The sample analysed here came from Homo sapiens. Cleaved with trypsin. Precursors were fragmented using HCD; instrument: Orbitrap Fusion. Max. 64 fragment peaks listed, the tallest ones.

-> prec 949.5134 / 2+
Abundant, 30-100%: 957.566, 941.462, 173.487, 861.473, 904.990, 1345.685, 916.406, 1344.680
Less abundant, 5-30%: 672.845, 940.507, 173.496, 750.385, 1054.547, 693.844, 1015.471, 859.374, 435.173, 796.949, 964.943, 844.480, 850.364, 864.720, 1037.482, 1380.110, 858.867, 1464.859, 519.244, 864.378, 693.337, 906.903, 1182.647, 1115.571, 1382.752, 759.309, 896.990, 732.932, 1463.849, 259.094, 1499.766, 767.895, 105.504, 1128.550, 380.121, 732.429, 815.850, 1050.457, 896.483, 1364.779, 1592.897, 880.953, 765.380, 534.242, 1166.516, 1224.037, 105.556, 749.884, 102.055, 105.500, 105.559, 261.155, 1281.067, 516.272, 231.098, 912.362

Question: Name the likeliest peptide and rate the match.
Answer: VSESLSLKLPPNVVEESA
Chance of being right: 99%

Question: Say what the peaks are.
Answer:
102.055	immonium E
435.173	y4
516.272	b5
534.242	y5
732.429	b14^2
732.932	b14^2 M+1
796.949	b15^2
844.480	b8
861.473	b16^2
896.483	b17-NH3^2
896.990	b17-NH3^2 M+1
904.990	b17^2
940.507	parent-H2O^2
941.462	y9
957.566	b9
1054.547	y10
1182.647	y11
1364.779	b13
1382.752	y13
1463.849	b14
1464.859	b14 M+1
1592.897	b15

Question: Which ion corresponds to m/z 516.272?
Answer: m/z 516.272: b5, the first 5 residues (VSESL), charge 1+.

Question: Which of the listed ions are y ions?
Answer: y4, y5, y9, y10, y11 and y13.

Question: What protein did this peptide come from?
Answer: Alpha-2-macroglobulin (A2M, Q7SIH1, Bos taurus), residues 964 to 981.

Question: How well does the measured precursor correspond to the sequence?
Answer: The error is +4.1 ppm, given a calculated m/z of 949.5095.